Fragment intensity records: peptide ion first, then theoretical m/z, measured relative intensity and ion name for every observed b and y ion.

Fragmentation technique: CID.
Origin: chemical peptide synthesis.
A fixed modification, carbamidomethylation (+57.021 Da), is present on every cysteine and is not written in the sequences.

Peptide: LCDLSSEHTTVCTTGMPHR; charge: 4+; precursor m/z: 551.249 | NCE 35
175.119;5 <y1>
199.769;2 <y5+++>
205.119;9 <y3++>
270.639;2 <y4++>
274.122;21 <b2>
299.150;5 <y5++>
312.178;4 <y2>
320.478;4 <y8+++>
349.674;5 <y6++>
387.183;6 <y10+++>
389.149;11 <b3>
400.198;5 <y7++>
409.231;100 <y3>
420.866;2 <y11+++>
466.552;15 <y12+++>
471.703;9 <b8++>
480.213;35 <y8++>
502.233;12 <b4>
509.566;4 <y13+++>
522.227;6 <b9++>
529.747;48 <y9++>
538.577;12 <y14+++>
540.271;21 <y4>
567.587;14 <y15+++>
572.751;6 <b10++>
580.271;5 <y10++>
589.265;4 <b5>
597.293;51 <y5>
605.282;11 <y16+++>
622.285;12 <b11++>
630.795;9 <y11++>
643.625;91 <y17+++>
676.297;9 <b6>
696.968;58 <y18+++>
698.340;32 <y6>
699.324;10 <y12++>
702.300;10 <b12++>
752.824;10 <b13++>
763.846;5 <y13++>
799.388;9 <y7>
803.348;2 <b14++>
805.340;1 <b7>
807.362;9 <y14++>
831.859;17 <b15++>
850.878;20 <y15++>
897.379;1 <b16++>
907.420;4 <y16++>
959.419;4 <y8>
1243.562;1 <b11>

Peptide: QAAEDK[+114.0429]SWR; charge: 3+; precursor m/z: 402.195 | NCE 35
175.119;11 <y1>
181.103;1 <y2++>
200.103;3 <b2>
224.619;6 <y3++>
271.140;2 <b3>
345.688;79 <y4++>
361.198;50 <y2>
379.177;12 <b6++>
403.201;3 <y5++>
448.230;100 <y3>
467.723;10 <y6++>
503.241;15 <y7++>
515.210;17 <b5>
515.733;6 <b8++>
538.760;2 <y8++>
690.368;2 <y4>

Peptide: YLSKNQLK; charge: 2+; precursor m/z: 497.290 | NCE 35
147.113;2 <y1>
260.197;3 <y2>
277.155;20 <b2>
359.216;23 <y6++>
364.187;4 <b3>
367.695;3 <b6++>
388.255;3 <y3>
415.758;20 <y7++>
424.237;6 <b7++>
502.298;5 <y4>
606.325;6 <b5>
630.393;9 <y5>
717.425;100 <y6>
734.383;3 <b6>
830.509;6 <y7>
847.467;11 <b7>

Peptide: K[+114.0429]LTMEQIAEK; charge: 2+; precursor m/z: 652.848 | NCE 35
276.155;3 <y2>
347.193;12 <y3>
356.229;27 <b2>
457.277;14 <b3>
460.277;8 <y4>
588.317;16 <b4>
717.360;16 <b5>
845.419;5 <b6>
848.418;21 <y7>
949.466;100 <y8>
958.503;13 <b7>
1029.540;8 <b8>
1062.550;7 <y9>
1158.582;9 <b9>

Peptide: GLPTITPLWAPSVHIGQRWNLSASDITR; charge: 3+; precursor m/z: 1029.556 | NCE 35
482.297;2 <b5>
583.345;4 <b6>
752.387;2 <y13++>
808.929;2 <y14++>
877.458;2 <y15++>
976.506;1 <y9>
979.561;3 <b9>
1019.035;10 <y18++>
1050.598;1 <b10>
1054.553;15 <y19++>
1056.081;1 <b19++>
1147.651;11 <b11>
1204.135;4 <y21++>
1252.661;100 <y22++>
1303.185;58 <y23++>
1359.727;5 <y24++>
1410.251;3 <y25++>
1458.778;4 <y26++>

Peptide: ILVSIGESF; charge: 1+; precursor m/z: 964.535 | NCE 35
326.244;3 <b3>
382.161;2 <y3>
413.276;12 <b4>
439.182;9 <y4>
526.360;27 <b5>
552.266;59 <y5>
583.381;11 <b6>
639.298;100 <y6>
712.424;59 <b7>
738.367;40 <y7>
799.456;74 <b8>
851.451;1 <y8>

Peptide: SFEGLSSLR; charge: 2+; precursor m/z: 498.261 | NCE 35
175.119;2 <y1>
235.108;43 <b2>
288.203;6 <y2>
364.150;20 <b3>
375.235;24 <y3>
381.211;9 <y7++>
421.172;7 <b4>
454.745;4 <y8++>
462.267;75 <y4>
534.256;29 <b5>
575.351;13 <y5>
621.288;11 <b6>
632.373;73 <y6>
708.320;2 <b7>
761.415;100 <y7>
821.404;2 <b8>

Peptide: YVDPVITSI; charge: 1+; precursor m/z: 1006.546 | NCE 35
378.166;4 <b3>
433.266;2 <y4>
475.219;4 <b4>
574.287;29 <b5>
629.387;42 <y6>
687.371;100 <b6>
744.414;19 <y7>
788.419;70 <b7>
875.451;56 <b8>

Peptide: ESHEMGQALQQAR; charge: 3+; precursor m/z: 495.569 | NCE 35
175.119;4 <y1>
242.095;6 <b4++>
246.156;11 <y2>
251.640;7 <y4++>
308.182;20 <y5++>
343.701;10 <y6++>
354.141;2 <b3>
374.215;33 <y3>
400.156;11 <b7++>
407.730;3 <y7++>
436.241;40 <y8++>
483.183;67 <b4>
501.761;1 <y9++>
502.273;100 <y4>
556.245;23 <b10++>
614.224;2 <b5>
615.357;34 <y5>
620.275;9 <b11++>
634.812;2 <y11++>
655.793;9 <b12++>
671.245;3 <b6>
686.394;20 <y6>
799.304;12 <b7>
870.341;24 <b8>
871.474;9 <y8>
983.425;4 <b9>

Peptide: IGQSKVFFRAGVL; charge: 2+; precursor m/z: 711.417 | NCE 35
299.171;7 <b3>
359.229;2 <y4>
380.721;1 <b7++>
386.203;9 <b4>
514.298;14 <b5>
515.330;24 <y5>
518.819;5 <y9++>
532.306;11 <b9++>
562.335;15 <y10++>
567.825;10 <b10++>
596.335;21 <b11++>
613.367;29 <b6>
626.364;7 <y11++>
645.870;100 <b12++>
654.875;58 <y12++>
662.398;28 <y6>
760.435;12 <b7>
809.467;90 <y7>
907.504;10 <b8>
908.535;97 <y8>
1036.630;19 <y9>
1063.605;7 <b9>
1123.662;20 <y10>
1134.642;1 <b10>
1191.663;2 <b11>
1251.721;1 <y11>

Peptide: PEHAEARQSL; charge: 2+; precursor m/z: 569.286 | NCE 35
227.103;2 <b2>
347.193;4 <y3>
364.162;9 <b3>
396.193;2 <b7++>
435.199;5 <b4>
456.238;100 <y8++>
460.223;9 <b8++>
503.294;21 <y4>
520.760;5 <y9++>
564.241;1 <b5>
574.331;7 <y5>
635.278;4 <b6>
703.373;23 <y6>
774.410;26 <y7>
791.379;4 <b7>
911.469;11 <y8>